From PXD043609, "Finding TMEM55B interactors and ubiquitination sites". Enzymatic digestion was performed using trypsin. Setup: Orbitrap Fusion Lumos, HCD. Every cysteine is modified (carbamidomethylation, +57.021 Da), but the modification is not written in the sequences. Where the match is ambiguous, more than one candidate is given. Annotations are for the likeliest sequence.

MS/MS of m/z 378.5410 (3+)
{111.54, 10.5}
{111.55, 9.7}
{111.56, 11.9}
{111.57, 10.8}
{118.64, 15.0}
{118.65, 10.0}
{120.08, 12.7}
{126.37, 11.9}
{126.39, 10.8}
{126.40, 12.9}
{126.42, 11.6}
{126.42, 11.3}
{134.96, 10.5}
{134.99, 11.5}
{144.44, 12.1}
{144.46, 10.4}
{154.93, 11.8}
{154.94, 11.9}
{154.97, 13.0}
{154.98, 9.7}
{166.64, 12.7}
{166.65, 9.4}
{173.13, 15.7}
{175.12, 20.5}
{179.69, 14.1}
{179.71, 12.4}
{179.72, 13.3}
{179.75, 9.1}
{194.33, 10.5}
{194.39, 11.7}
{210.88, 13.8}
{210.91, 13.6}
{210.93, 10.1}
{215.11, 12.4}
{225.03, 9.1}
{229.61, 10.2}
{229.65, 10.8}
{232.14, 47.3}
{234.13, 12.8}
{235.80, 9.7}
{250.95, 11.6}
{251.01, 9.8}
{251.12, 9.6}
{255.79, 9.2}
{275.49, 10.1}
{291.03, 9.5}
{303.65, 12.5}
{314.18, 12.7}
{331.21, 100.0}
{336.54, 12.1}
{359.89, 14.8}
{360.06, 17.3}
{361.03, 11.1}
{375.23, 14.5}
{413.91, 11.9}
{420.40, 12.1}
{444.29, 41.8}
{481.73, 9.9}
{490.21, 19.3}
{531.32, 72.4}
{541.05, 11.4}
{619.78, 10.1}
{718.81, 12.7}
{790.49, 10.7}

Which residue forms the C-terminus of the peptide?
Arginine (R).

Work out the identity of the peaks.
175.12: y1 +R
232.14: y2 +G
331.21: y3 +V
444.29: y4 +L
531.32: y5 +S
490.21: b3 +K[GG]CS
215.11: y2-NH3
314.18: y3-NH3

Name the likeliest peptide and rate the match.
* K[GG]CSLSLVGR 99%